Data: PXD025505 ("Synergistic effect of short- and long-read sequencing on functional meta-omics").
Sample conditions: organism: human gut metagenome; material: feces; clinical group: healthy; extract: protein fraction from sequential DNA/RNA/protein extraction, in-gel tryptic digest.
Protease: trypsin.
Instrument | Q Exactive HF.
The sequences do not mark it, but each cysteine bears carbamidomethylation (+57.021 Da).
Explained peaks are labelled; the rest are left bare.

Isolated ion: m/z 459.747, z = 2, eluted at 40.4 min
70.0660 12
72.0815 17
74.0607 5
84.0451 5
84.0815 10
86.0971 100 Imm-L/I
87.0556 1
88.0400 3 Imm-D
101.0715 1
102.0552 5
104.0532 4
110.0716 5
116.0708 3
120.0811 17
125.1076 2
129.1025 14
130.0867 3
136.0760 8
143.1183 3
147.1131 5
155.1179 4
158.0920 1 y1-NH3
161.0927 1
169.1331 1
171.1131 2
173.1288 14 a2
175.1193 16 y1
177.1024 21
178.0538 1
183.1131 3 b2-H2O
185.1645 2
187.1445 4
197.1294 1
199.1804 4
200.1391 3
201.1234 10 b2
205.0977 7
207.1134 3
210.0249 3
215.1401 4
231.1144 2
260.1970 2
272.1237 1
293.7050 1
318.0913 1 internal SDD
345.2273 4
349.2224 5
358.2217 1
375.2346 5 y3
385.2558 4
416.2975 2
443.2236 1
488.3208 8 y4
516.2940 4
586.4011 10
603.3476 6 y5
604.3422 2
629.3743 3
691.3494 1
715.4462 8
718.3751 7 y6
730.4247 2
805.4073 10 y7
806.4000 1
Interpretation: LSDDISLR
Estimated confidence: high, 99%
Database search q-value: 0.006